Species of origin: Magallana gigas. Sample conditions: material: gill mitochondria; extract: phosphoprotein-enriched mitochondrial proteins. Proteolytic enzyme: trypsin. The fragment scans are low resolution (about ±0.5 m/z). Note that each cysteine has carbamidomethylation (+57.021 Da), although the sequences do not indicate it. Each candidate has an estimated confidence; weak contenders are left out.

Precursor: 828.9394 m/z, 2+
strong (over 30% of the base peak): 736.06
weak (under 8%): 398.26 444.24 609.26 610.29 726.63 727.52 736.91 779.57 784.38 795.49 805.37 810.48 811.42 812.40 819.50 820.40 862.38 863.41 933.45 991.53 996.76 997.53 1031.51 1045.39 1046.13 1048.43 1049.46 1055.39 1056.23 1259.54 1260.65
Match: VSPGPSQAAGPVPNPPGK - 0.90
Mods: none
Monoisotopic mass: 1655.8631 Da
Precursor mass error: +0.7 ppm
Neutral mass: 1655.864 Da
Residues the ladder does not order: P3-A9, P11-V12, P13-N14, P15-K18
Explained peaks: 398.26 y4+, 609.26 y6+, 610.29 y6+ 13C, 736.06 y16++, 779.57 y17++, 795.49 b9+, 805.37 y8+, 862.38 y9+, 863.41 y9+ 13C, 1048.43 b12+, 1049.46 b12+ 13C, 1259.54 b14+, 1260.65 b14+ 13C